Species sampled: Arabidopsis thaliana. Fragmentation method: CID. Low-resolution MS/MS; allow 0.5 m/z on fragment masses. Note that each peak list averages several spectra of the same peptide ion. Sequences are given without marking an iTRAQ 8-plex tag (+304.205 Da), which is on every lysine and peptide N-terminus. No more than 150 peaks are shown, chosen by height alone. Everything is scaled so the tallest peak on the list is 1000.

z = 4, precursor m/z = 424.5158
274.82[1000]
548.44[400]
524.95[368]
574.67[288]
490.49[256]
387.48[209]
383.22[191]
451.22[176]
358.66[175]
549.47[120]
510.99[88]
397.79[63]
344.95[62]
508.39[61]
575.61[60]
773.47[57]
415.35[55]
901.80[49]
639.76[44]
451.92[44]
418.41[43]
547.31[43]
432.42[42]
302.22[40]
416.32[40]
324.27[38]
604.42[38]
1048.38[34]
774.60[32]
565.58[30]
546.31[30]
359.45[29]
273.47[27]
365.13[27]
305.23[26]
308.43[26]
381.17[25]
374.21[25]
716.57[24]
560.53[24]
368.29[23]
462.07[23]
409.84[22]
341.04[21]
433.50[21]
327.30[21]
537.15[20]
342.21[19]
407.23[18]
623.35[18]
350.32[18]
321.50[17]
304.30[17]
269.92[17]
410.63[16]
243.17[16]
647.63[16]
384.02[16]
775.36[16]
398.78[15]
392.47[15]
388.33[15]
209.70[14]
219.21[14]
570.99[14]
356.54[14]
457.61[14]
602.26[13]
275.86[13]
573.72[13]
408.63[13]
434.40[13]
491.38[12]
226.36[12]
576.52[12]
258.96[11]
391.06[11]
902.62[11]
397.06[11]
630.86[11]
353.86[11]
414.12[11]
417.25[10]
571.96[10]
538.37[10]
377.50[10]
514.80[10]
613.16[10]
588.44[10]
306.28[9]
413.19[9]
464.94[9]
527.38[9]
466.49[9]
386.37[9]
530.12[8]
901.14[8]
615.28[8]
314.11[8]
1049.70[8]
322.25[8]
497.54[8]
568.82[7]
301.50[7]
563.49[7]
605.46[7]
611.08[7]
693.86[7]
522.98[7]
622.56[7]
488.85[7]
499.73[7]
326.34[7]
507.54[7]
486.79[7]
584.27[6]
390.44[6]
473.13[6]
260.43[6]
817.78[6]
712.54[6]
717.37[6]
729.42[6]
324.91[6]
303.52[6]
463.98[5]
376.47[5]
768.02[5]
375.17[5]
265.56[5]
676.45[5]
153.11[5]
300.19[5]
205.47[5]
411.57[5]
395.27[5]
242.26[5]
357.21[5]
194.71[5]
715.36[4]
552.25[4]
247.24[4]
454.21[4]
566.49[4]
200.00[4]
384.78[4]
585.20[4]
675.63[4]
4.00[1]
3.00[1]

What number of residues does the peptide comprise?
11 residues long.

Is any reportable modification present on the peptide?
No modifications to list.

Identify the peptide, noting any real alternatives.
IQGIGAGFVPK
Assignment confidence: high

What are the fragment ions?
* 274.82 = y2++
* 324.27 = y3++
* 358.66 = b4++
* 387.48 = b5++
* 397.79 = y4++
* 418.41 = b1
* 451.22 = y1 or b7++
* 462.07 = y6++
* 490.49 = y7++
* 524.95 = b8++
* 546.31 = b2
* 548.44 = y2
* 549.47 = y2 isotope
* 565.58 = b9-H2O++
* 574.67 = b9++
* 639.76 = y10++
* 716.57 = b4
* 717.37 = b4 isotope
* 773.47 = b5
* 774.60 = b5 isotope

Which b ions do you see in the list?
b1, b2, b4, b5, b8 and b9.

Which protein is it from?
Cysteine synthase, chloroplastic/chromoplastic (OASB, P47999), residues 293 to 303.